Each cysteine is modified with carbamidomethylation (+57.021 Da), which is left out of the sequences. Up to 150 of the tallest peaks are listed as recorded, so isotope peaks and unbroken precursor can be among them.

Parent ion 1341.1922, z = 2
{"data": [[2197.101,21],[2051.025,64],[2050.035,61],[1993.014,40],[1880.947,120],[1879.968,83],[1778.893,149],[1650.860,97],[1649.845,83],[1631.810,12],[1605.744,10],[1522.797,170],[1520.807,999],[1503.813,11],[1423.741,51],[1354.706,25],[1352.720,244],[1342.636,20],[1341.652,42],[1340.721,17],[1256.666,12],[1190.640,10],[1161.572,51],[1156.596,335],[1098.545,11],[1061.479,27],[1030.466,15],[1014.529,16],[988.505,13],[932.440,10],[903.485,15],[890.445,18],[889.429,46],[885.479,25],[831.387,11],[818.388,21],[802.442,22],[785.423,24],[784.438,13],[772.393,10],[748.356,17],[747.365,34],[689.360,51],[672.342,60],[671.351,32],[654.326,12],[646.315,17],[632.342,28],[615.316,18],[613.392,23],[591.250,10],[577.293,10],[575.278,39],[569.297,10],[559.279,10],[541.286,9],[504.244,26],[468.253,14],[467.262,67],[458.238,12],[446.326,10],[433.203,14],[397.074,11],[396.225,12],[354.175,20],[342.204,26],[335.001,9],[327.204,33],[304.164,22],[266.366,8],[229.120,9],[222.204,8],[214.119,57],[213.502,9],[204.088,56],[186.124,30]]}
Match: NVISAFGLTEEPAPVPAVAATAAAEER
Certainty: 0.99
Modifications: none; Formula: C118H189N31O40; Precursor error: -0.4 ppm; Bonds covered: 21 of 26; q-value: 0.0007; Source protein: Protein TFG (tfg, Q6P0G5); Position in protein: 175-201; Order taken from the database: N1-V2, S4-A5, P14-V15, P16-A17, E26-R27
Matched peaks:
304.16 y2
433.20 y3
504.24 y4
575.28 y5
646.32 y6
747.37 y7
818.39 y8
889.43 y9
988.51 y10
1156.60 y12
1352.72 y14
1423.74 y15
1520.81 y16
1649.85 y17
1778.89 y18
1879.97 y19
1993.01 y20
2050.04 y21
2197.10 y22
214.12 b2
327.20 b3
632.34 b6
689.36 b7
802.44 b8
903.49 b9
1161.57 b11
1631.81 y17-H2O
396.23 b4-H2O
467.26 b5-H2O
468.25 b5-NH3
615.32 b6-NH3
671.35 b7-H2O
672.34 b7-NH3
784.44 b8-H2O
785.42 b8-NH3
885.48 b9-H2O
1014.53 b10-H2O
186.12 a2
1650.86 y17 iso1
2051.03 y21 iso1

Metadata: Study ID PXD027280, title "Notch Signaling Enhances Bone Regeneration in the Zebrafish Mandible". The sample material stems from Danio rerio. Experimental condition: material: regenerating mandible tissue. For digestion, trypsin was used. Note that the instrument was Q Exactive HF. These are deconvoluted peaks, so an ion of higher charge, the precursor included, can appear at its 1+ m/z.